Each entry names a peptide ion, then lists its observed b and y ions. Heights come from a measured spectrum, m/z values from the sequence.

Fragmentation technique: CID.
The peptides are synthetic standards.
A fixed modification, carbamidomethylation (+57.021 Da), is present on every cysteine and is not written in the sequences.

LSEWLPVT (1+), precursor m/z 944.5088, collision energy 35
[316.187,120] <y3>
[330.166,20] <b3>
[429.271,70] <y4>
[516.245,290] <b4>
[615.350,30] <y5>
[629.329,999] <b5>
[726.382,50] <b6>
[744.393,20] <y6>
[825.451,539] <b7>

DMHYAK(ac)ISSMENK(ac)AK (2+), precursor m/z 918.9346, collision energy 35
[384.134,170] <b3>
[388.255,30] <y3>
[468.726,10] <y8++>
[502.298,90] <y4>
[547.197,180] <b4>
[603.768,10] <b10++>
[618.234,130] <b5>
[631.341,140] <y5>
[727.371,40] <y12++>
[762.381,110] <y6>
[788.340,519] <b6>
[795.901,749] <y13++>
[810.363,10] <b13++>
[845.882,40] <b14++>
[849.413,240] <y7>
[861.421,360] <y14++>
[901.424,999] <b7>
[936.445,779] <y8>
[988.456,140] <b8>
[1049.530,529] <y9>
[1075.488,30] <b9>
[1206.528,20] <b10>
[1219.635,290] <y10>
[1290.672,410] <y11>
[1335.571,90] <b11>
[1449.614,10] <b12>
[1453.736,210] <y12>
[1619.719,40] <b13>
[1690.756,40] <b14>

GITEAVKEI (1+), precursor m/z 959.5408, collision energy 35
[389.239,130] <y3>
[401.203,30] <b4>
[472.240,110] <b5>
[488.308,50] <y4>
[559.345,50] <y5>
[571.309,320] <b6>
[688.388,40] <y6>
[699.404,40] <b7>
[789.435,70] <y7>
[828.446,999] <b8>

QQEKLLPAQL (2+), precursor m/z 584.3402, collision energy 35
[260.160,53] <y2>
[314.177,11] <b5++>
[331.198,11] <y3>
[370.719,21] <b6++>
[428.250,999] <y4>
[454.764,63] <b8++>
[456.282,21] <y8++>
[514.262,21] <b4>
[518.793,284] <b9++>
[520.311,63] <y9++>
[541.334,126] <y5>
[627.346,21] <b5>
[654.419,21] <y6>
[740.430,358] <b6>
[782.513,21] <y7>
[908.520,42] <b8>
[911.556,42] <y8>